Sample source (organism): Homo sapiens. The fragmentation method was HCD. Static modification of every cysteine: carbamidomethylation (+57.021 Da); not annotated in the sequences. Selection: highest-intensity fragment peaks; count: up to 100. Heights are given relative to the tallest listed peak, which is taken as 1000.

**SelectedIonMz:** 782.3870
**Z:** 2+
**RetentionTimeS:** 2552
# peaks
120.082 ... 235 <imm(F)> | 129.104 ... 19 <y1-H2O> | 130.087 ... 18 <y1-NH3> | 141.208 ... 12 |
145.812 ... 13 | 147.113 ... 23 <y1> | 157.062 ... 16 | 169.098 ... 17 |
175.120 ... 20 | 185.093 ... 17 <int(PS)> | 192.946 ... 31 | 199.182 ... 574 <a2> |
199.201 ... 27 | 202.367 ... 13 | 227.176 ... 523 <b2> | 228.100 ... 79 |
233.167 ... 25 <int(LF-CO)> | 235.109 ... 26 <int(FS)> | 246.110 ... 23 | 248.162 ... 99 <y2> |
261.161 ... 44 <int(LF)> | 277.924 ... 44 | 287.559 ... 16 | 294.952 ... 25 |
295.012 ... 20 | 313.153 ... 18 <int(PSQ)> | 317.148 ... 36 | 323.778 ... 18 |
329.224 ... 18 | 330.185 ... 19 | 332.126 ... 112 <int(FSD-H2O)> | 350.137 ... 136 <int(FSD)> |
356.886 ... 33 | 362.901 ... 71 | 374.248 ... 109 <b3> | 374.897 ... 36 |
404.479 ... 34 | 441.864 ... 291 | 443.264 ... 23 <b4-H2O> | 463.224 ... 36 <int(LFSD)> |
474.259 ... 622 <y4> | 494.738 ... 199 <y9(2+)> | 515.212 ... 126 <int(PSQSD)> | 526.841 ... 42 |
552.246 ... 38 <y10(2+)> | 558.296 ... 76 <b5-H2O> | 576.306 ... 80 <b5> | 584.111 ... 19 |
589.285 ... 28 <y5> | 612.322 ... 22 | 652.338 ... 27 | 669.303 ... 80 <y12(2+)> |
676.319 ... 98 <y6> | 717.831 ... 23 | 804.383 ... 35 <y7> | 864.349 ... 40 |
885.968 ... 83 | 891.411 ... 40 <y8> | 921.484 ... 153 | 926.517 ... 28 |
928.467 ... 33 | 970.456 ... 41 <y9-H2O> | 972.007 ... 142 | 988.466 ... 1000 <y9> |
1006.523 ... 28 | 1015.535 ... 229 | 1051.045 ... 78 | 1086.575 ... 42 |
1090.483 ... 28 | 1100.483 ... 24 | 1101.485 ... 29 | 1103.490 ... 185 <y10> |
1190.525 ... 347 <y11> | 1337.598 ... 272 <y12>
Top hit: LLFSDPSQSDPETK
Estimated probability: 99%
Molecular formula: C68H106N16O26
Precursor error: +8.3 ppm
Bond coverage: 11 of 13
Organism: Homo sapiens
Order not shown by the fragments: P11-E12